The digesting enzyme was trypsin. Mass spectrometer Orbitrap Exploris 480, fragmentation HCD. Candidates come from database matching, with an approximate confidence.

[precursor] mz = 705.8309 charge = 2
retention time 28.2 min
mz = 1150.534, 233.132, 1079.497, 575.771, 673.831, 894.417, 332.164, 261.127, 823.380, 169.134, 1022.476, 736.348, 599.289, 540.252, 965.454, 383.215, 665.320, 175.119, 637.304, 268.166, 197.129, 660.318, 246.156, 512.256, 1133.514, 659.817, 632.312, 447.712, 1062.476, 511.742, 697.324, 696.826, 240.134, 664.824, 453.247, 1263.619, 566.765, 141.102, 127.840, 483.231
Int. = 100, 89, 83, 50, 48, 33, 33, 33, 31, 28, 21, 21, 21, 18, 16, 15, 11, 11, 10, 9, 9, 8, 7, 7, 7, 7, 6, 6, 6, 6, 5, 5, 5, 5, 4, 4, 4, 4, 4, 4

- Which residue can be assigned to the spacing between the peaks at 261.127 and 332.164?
  Gap 71.037: alanine (A), residue mass 71.037.

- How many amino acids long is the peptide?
  The peptide is 14 residues long.

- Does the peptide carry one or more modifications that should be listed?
  Yes, namely oxidation on M1.

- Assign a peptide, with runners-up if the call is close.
  M(ox)IAGGAASHSEHAR (prob. 99%)

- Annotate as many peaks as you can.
  1150.534 [y12]; 233.132 [a2]; 1079.497 [y11]; 575.771 [y12^2]; 673.831 [p-CH4SO^2]; 894.417 [y8]; 332.164 [b3]; 261.127 [b2]; 823.380 [y7]; 1022.476 [y10]; 736.348 [y6]; 599.289 [y5]; 540.252 [y11^2]; 965.454 [y9]; 383.215 [y3]; 175.119 [y1]; 268.166 [b3-CH4SO]; 197.129 [b2-CH4SO]; 246.156 [y2]; 512.256 [y4]; 1133.514 [y12-NH3]; 632.312 [y13^2]; 447.712 [y8^2]; 1062.476 [y11-NH3]; 511.742 [y10^2]; 697.324 [p-NH3^2]; 696.826 [p-H2O^2]; 453.247 [b6-CH4SO]; 1263.619 [y13]; 566.765 [y12-H2O^2]; 483.231 [y9^2]